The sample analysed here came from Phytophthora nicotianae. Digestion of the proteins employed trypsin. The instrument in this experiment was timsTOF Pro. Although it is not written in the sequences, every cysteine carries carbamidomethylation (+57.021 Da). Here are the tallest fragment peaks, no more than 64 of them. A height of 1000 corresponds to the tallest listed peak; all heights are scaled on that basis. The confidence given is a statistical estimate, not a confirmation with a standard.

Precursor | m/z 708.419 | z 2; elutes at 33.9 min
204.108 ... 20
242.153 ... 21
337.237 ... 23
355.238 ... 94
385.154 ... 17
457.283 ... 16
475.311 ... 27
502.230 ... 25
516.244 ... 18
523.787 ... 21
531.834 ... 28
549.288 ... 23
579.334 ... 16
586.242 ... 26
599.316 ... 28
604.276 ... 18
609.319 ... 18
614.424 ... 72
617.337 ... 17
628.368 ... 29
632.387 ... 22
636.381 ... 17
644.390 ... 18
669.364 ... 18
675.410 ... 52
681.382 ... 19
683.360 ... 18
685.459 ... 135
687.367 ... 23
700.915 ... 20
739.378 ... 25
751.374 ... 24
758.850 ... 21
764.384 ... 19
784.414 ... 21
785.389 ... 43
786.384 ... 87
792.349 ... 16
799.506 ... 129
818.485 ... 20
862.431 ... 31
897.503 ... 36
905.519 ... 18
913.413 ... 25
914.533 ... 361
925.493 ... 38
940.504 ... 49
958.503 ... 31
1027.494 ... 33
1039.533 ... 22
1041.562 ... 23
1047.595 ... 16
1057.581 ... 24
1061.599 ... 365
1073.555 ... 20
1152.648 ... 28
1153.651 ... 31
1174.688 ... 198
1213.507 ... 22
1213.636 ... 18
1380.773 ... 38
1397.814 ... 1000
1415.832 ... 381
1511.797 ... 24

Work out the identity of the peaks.
y6 = 614.424, y7 = 685.459, y8 = 799.506, y9 = 914.533, y10 = 1061.599, y11 = 1174.688, y12 2+ = 644.390, b2 = 242.153, b3 = 355.238, b5 = 617.337, b9 = 958.503, b10 = 1057.581, y9-NH3 = 897.503, y11-NH3 2+ = 579.334, b5-H2O = 599.316, b7-H2O = 784.414, b7-NH3 = 785.389, b9-H2O = 940.504, b11-H2O = 1152.648, precursor = 1415.832, b11-H2O isotope = 1153.651

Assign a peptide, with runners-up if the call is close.
1. QLLFDNAGVVIVK [99%]

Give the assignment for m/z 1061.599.
At m/z 1061.599 the ion is y10, which denotes the last 10 residues (FDNAGVVIVK), charge 1+.

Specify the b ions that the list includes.
b2, b3, b5, b9 and b10.